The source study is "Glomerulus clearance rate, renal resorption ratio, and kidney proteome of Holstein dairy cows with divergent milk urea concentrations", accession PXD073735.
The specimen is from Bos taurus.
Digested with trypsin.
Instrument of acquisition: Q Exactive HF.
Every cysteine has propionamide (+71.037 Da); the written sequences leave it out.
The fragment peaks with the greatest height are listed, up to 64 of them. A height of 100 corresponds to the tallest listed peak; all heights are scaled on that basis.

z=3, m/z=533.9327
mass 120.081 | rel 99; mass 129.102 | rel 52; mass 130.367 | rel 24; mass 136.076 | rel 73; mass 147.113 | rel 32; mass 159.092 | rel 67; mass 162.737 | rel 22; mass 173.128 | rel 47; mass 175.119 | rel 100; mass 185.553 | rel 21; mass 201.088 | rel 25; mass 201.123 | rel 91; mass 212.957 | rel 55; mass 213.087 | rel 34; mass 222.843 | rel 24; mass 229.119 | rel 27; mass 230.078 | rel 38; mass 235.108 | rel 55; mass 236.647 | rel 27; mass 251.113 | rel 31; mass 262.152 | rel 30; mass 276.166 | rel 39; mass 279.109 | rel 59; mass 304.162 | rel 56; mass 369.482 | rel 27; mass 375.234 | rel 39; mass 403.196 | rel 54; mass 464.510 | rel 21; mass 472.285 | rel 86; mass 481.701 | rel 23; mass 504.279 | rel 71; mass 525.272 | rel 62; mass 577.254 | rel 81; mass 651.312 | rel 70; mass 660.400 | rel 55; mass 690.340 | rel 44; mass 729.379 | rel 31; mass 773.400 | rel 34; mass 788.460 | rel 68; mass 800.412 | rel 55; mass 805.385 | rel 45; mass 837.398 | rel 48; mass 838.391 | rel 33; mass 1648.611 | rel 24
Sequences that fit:
1) GMQSPAEVAEQPTVR: 90%
Modifications: none
Calculated mass: 1598.7723 Da
Source protein: Epiplakin 1 (EPPK1, A0A3Q1LMV9)
Measured neutral mass: 1598.776 Da
Order not fixed by the main ion series: G1-V8, E10-Q11, T13-V14
Fragment matches:
  175.119 y1
  375.234 y3
  472.285 y4
  236.647 y4 2+
  729.379 y6
  800.412 y7